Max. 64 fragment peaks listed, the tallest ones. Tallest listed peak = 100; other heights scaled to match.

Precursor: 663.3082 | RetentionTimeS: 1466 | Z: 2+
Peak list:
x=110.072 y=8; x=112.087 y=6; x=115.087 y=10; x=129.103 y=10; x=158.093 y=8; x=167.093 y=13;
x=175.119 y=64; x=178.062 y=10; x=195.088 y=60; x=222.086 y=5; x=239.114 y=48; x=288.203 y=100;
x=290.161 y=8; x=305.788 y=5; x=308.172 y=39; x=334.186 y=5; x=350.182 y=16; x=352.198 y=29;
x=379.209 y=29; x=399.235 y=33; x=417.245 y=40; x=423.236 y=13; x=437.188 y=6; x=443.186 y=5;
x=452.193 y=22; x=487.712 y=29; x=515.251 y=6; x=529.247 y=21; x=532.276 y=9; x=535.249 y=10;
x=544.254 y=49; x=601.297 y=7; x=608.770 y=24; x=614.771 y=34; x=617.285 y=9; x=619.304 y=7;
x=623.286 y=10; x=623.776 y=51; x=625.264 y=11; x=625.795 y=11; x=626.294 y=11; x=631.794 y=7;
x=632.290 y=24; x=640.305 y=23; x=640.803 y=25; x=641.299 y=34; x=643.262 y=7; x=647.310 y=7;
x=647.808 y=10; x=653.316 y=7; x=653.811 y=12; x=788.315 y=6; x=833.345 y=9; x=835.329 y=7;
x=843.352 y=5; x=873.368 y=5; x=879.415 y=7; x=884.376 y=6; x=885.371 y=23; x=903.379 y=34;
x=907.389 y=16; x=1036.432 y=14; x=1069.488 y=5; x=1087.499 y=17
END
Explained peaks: {"110.072": "H immonium", "112.087": "R-NH3 immonium", "158.093": "y1-NH3", "175.119": "y1", "239.114": "b2", "288.203": "y2", "334.186": "b3-H2O", "352.198": "b3", "399.235": "y3-H2O", "417.245": "y3", "423.236": "b4", "443.186": "y7-H2O^2", "452.193": "y7^2", "487.712": "y8^2", "535.249": "y9-H2O^2", "544.254": "y9^2", "643.262": "y5", "788.315": "y6-H2O", "885.371": "y7-H2O", "903.379": "y7", "1069.488": "y9-H2O", "1087.499": "y9"}
Call: THLAPYSDELR and an aluminium ion in place of three protons (+23.958 Da), position not fixed by the fragments
Match probability: 90%

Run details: Species of origin: Homo sapiens. The protein sample was treated with trypsin for digestion. MS used: Q Exactive.